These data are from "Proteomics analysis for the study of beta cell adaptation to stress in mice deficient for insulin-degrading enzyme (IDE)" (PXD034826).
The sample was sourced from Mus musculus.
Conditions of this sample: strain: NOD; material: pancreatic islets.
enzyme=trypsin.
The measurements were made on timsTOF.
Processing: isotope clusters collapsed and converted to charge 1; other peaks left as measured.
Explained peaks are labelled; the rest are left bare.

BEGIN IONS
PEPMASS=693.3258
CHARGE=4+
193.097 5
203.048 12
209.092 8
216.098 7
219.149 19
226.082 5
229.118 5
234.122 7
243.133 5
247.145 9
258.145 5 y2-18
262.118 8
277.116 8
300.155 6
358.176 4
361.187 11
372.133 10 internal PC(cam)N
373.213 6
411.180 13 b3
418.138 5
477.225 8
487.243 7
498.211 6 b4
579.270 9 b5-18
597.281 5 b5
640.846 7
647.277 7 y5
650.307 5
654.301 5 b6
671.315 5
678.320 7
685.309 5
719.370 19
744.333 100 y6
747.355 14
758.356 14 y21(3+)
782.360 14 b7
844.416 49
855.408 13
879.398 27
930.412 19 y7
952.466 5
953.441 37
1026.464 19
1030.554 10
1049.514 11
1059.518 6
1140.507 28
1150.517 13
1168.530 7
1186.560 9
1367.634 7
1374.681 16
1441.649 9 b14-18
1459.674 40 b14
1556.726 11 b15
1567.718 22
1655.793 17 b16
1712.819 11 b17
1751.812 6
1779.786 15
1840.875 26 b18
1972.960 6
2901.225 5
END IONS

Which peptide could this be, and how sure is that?
C(cam)LHSVGQPLTGHGDPVGQWPC(cam)NPEK (secure)

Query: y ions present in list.
y5, y6, y7 and y21.

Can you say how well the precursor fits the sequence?
m/z calculated: 693.3261. Resulting error: -0.4 ppm.